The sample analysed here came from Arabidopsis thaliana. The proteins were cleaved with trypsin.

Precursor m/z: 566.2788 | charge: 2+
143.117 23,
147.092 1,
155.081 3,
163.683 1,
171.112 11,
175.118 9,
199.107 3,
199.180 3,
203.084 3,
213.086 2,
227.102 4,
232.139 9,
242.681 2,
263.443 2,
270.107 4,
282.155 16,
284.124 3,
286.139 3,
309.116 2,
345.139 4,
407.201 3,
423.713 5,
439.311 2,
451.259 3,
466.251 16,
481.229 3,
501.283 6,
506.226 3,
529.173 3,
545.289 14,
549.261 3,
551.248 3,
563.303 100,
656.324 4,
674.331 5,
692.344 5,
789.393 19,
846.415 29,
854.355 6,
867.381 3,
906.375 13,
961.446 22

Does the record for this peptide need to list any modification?
No, none.

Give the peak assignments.
mz,ion
175.118,y1
232.139,y2
466.251,y4
563.303,y5
282.155,y5++
692.344,y6
789.393,y7
846.415,y8
423.713,y8++
961.446,y9
481.229,y9++
171.112,b2
286.139,b3
674.331,y6-H2O
551.248,b6-H2O
143.117,a2
155.081,int GP
199.107,int PE-CO
227.102,int PE
270.107,int DGP
284.124,int GPE

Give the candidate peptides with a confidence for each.
GLDGPEPPHGR
Confidence: very strong, 99%

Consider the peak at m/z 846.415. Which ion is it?
The ion y8 accounts for m/z 846.415: the last 8 residues (GPEPPHGR), charge 1+.

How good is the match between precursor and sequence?
The theoretical m/z is 566.2807, which gives an error of -3.4 ppm.

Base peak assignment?
The ion at m/z 563.303 is y5, corresponding to the last 5 residues (PPHGR), charge 1+.

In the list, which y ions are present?
y1, y2, y4, y5, y6, y7, y8 and y9.